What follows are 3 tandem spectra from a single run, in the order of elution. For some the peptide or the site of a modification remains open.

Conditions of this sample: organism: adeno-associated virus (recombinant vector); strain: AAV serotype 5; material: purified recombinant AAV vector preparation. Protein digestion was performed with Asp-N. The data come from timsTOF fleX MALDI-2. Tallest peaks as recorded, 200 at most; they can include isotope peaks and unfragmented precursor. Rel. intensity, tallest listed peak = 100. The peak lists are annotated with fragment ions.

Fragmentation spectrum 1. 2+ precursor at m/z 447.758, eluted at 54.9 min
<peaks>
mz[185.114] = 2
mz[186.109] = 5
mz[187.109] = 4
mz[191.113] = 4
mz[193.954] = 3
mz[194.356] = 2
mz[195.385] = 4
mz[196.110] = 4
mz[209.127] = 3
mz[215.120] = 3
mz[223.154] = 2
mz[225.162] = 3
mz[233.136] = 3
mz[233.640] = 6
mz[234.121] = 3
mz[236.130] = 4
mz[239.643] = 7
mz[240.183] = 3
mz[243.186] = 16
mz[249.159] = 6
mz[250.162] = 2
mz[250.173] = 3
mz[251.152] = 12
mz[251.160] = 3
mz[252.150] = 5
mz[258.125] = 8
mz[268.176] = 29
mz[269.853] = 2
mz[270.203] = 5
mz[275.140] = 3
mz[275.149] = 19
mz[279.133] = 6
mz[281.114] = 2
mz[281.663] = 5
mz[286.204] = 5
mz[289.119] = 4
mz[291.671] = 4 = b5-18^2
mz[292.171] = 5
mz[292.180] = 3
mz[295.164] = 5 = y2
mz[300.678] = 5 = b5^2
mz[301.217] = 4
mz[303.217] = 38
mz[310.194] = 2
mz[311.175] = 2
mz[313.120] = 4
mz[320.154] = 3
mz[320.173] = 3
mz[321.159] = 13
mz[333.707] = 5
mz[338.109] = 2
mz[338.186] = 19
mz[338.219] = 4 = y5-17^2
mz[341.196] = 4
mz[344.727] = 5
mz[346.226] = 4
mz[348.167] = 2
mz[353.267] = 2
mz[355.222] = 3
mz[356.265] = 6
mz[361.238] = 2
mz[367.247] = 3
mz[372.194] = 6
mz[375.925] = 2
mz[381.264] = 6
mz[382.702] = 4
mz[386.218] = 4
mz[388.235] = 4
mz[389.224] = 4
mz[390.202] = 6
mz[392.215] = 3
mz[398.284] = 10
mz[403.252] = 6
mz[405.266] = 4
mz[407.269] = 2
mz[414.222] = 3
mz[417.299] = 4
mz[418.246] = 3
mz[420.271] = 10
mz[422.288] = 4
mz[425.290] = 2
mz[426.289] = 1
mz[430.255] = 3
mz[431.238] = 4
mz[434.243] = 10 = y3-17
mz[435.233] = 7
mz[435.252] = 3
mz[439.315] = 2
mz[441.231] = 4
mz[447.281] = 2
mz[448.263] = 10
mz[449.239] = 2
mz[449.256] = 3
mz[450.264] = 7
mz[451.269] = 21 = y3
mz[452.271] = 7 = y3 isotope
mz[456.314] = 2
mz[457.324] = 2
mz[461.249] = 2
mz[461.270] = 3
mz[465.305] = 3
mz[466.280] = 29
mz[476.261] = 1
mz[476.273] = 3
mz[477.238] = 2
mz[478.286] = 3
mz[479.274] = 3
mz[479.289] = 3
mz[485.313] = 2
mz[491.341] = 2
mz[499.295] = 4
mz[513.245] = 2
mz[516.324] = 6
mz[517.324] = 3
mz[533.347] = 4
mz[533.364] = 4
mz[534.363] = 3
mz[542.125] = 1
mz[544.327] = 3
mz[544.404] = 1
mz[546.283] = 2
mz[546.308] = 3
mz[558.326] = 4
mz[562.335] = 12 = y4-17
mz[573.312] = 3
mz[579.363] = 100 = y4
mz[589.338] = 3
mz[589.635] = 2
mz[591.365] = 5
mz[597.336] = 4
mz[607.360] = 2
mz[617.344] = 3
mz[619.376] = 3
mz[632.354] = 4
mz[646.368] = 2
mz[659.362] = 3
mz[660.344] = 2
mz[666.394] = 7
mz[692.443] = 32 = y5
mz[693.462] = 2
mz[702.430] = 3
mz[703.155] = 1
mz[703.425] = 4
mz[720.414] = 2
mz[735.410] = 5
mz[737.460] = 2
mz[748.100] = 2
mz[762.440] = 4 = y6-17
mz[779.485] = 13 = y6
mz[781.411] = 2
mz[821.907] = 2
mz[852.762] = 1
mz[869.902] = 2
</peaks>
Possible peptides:
#1 DSLKRYL [0.95]
Molecular formula: C40H67N11O12; Neutral mass: 893.501 Da; Order taken from the database: Y6-L7

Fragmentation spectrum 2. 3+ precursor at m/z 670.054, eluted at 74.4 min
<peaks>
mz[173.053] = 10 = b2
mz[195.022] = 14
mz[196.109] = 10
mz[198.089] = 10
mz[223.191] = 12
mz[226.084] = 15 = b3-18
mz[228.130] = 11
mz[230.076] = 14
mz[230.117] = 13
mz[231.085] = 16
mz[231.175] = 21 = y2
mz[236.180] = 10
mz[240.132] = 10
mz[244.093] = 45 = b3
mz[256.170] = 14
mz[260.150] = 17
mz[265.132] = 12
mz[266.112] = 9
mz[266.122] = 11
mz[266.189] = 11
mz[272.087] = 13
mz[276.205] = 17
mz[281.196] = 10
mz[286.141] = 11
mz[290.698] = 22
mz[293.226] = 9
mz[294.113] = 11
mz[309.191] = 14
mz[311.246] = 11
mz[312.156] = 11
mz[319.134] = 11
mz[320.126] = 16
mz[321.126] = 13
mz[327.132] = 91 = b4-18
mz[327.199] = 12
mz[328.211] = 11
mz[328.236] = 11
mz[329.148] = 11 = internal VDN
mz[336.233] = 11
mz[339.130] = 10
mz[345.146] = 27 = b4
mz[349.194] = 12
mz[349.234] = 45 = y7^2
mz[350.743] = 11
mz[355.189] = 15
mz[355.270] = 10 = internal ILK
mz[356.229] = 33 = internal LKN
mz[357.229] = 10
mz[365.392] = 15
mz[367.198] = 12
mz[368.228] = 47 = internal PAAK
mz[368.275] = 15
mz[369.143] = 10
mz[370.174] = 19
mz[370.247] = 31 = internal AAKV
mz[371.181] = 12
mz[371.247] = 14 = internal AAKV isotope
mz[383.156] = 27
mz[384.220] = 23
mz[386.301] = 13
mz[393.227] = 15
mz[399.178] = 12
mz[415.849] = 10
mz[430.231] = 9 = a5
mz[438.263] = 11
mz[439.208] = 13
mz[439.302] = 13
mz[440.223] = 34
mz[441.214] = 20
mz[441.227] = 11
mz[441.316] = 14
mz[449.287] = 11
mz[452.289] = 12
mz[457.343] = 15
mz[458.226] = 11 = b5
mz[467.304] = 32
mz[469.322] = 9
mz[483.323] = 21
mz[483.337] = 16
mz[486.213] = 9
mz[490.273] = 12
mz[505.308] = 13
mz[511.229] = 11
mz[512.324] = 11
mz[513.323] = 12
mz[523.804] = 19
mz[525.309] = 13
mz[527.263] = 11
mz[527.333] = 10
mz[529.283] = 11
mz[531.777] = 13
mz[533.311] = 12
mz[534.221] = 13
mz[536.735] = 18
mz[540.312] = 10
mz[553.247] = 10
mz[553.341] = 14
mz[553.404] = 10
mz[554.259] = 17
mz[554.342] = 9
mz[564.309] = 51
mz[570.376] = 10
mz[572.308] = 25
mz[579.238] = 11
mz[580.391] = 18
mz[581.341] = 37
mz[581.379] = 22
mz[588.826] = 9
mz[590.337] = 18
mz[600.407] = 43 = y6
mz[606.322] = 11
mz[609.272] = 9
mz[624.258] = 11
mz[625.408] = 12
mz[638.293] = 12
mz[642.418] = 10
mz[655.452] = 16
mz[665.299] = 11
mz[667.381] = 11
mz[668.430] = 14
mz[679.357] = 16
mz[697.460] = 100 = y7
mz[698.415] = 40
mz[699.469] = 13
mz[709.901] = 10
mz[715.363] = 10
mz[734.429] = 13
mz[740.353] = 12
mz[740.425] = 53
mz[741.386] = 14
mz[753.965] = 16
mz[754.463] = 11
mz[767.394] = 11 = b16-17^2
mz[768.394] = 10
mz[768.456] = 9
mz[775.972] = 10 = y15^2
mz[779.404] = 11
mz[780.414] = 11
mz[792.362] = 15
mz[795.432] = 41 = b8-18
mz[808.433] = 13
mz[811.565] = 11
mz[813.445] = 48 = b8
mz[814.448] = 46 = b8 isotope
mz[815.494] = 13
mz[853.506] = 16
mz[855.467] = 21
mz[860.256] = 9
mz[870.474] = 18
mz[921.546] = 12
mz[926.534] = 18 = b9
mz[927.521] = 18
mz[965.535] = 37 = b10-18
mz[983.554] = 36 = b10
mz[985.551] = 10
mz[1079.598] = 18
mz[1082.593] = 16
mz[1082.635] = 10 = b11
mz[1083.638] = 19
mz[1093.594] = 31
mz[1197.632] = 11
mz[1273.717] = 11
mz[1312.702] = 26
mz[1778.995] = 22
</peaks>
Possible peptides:
#1 DGATILKNIGVDNPAAKVLV [0.90]
Molecular formula: C89H154N24O28; Neutral mass: 2007.140 Da; Order taken from the database: D1-G2, L6-N8, D12-N13, A15-V18, L19-V20

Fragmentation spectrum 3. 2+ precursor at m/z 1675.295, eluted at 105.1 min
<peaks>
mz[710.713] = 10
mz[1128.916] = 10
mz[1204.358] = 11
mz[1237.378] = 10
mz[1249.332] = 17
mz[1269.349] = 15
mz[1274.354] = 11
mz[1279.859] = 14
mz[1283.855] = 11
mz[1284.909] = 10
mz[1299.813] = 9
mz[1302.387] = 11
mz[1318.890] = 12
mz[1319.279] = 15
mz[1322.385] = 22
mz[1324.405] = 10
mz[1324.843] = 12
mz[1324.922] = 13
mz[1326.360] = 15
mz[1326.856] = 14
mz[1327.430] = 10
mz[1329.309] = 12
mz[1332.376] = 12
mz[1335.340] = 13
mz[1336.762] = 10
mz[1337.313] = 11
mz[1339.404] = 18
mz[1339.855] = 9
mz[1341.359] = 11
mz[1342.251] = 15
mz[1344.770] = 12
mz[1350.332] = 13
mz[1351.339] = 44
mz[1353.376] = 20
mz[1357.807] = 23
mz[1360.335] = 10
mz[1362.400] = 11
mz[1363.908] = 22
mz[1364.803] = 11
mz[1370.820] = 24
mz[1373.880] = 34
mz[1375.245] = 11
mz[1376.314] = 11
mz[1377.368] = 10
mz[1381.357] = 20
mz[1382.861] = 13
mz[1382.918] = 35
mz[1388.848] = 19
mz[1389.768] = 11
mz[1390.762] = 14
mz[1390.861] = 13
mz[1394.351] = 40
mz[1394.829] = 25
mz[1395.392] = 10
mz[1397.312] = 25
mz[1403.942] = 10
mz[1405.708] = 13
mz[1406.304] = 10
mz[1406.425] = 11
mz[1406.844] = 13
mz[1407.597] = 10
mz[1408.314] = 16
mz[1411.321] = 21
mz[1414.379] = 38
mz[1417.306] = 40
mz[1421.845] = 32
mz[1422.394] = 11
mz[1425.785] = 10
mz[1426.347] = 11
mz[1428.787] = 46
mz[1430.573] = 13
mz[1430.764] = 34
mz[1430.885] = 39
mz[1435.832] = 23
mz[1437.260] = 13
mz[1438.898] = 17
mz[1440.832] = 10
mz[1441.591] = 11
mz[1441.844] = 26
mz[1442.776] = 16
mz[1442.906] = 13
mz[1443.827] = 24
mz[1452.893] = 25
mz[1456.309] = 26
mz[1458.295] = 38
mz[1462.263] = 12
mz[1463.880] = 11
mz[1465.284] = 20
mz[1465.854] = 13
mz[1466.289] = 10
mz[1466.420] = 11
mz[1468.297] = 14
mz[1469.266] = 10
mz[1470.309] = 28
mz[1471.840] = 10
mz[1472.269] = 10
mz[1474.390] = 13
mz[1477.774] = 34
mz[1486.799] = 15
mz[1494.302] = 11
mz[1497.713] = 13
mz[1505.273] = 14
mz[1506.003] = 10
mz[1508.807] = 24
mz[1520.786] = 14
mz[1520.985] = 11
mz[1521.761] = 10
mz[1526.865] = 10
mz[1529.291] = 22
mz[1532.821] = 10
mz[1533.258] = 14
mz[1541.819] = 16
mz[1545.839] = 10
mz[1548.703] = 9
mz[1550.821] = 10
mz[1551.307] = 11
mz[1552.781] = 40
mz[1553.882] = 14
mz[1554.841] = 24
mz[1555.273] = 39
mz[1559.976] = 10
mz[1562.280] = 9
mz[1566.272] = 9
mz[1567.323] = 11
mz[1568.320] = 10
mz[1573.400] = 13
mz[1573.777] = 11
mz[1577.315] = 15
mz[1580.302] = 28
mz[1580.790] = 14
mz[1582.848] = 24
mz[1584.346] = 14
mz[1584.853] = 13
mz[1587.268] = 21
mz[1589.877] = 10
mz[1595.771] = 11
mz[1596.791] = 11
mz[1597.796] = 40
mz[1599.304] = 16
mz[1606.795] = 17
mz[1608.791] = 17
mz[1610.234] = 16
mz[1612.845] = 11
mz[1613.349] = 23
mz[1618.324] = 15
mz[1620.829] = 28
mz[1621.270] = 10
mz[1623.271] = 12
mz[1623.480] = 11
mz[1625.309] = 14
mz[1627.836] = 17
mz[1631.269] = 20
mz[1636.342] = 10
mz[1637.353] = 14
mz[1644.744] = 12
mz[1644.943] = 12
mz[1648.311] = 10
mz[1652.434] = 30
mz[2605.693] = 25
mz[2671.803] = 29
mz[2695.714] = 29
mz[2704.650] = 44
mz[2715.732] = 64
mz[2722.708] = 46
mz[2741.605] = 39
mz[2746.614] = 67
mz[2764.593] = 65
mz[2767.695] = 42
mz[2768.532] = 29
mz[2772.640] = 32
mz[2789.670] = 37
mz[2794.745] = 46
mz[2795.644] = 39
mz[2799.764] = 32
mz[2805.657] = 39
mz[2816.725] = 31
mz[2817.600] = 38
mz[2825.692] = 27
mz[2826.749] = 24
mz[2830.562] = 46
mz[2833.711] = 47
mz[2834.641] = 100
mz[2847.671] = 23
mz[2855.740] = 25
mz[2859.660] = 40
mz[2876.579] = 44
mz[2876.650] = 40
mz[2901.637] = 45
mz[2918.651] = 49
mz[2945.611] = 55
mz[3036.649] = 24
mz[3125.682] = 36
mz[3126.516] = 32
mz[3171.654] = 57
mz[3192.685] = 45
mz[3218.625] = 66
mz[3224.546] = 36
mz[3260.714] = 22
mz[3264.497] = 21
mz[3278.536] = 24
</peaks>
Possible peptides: unassigned
Neutral mass: 3348.575 Da